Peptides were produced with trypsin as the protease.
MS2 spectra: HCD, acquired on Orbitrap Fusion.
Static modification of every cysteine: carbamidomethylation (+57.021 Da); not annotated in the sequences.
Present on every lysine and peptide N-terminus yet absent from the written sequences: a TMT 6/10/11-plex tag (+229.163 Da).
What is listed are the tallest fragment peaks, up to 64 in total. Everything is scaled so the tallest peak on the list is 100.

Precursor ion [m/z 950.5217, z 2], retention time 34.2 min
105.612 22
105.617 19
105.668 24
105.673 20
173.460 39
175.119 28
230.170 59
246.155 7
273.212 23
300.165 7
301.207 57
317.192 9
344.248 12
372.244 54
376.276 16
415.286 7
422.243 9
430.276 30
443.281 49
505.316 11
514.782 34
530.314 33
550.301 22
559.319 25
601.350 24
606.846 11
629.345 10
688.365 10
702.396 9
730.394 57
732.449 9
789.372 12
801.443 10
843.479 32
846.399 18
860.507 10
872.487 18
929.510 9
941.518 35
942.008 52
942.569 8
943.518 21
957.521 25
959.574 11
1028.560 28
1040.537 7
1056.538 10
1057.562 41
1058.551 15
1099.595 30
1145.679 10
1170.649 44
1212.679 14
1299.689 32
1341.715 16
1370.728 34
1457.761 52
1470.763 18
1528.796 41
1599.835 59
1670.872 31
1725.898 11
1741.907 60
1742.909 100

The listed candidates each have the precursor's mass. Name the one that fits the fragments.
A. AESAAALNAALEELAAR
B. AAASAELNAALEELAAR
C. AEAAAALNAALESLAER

Selected: B, AAASAELNAALEELAAR.

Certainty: confident
Peak labels:
- y1 +R, 175.119
- y2 +A, 246.155
- y3 +A, 317.192
- y4 +L, 430.276
- y5 +E, 559.319
- y6 +E, 688.365
- y7 +L, 801.443
- y8 +A, 872.487
- y9 +A, 943.518
- y10 +N, 1057.562
- y11 +L, 1170.649
- y12 +E, 1299.689
- y13 +A, 1370.728
- y14 +S, 1457.761
- y15 +A, 1528.796
- y16 +A, 1599.835
- b1 +A, 301.207
- b2 +A, 372.244
- b3 +A, 443.281
- b4 +S, 530.314
- b5 +A, 601.350
- b6 +E, 730.394
- b7 +L, 843.479
- b8 +N, 957.521
- b9 +A, 1028.560
- b10 +A, 1099.595
- b11 +L, 1212.679
- b12 +E, 1341.715
- b13 +E, 1470.763
- y3-NH3, 300.165
- y10-NH3, 1040.537
- a1, 273.212
- a2, 344.248
- a3, 415.286
- a6, 702.396
- precursor-H2O 2+, 941.518
- precursor-NH3 2+, 942.008
- whole tag, 230.170
Further peaks fit a co-eluting peptide: AQEACGPLEMDSALSVVQNLEK [z=3] - y1 376.276, y2 505.316, b4 629.345, y4 732.449, b5 789.372, b6 846.399, y5 860.507, y6 959.574, b8 1056.538, y8 1145.679